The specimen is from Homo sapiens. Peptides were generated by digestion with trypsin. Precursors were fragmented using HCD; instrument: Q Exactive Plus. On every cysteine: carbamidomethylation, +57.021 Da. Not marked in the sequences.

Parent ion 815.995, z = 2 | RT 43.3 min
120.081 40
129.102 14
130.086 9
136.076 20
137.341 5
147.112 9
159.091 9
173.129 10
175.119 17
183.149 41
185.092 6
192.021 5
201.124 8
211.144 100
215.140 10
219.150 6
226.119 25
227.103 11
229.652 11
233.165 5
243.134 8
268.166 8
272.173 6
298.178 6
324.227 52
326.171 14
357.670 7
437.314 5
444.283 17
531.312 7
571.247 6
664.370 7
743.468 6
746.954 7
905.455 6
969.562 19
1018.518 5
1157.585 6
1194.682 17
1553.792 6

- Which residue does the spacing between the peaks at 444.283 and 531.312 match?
  It works out to 87.029, which fits serine (S) (residue mass 87.032).

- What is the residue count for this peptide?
  Residues: 15.

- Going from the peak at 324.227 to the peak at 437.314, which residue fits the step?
  Difference 113.087, in line with leucine or isoleucine (L/I) (residue mass 113.084).

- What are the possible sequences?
  PLLLPQPEVLSPTVK - 99%

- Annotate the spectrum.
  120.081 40 ?
129.102 14 y1-H2O
130.086 9 y1-NH3
136.076 20 ?
137.341 5 ?
147.112 9 y1
159.091 9 ?
173.129 10 int LS-CO
175.119 17 ?
183.149 41 a2
185.092 6 int SP
192.021 5 ?
201.124 8 int LS
211.144 100 b2
215.140 10 ?
219.150 6 ?
226.119 25 int PQ
227.103 11 int PE
229.652 11 ?
233.165 5 ?
243.134 8 ?
268.166 8 ?
272.173 6 ?
298.178 6 int LSP
324.227 52 b3
326.171 14 int PEV
357.670 7 ?
437.314 5 b4
444.283 17 y4
531.312 7 y5
571.247 6 ?
664.370 7 int PQPEVL
743.468 6 y7
746.954 7 ?
905.455 6 ?
969.562 19 y9
1018.518 5 ?
1157.585 6 ?
1194.682 17 y11
1553.792 6 ?

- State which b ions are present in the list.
  b2, b3 and b4.

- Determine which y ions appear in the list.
  y1, y4, y5, y7, y9 and y11.

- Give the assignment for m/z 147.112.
  The ion y1 accounts for m/z 147.112: the last residue (K), charge 1+.

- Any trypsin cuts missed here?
  Count: 0.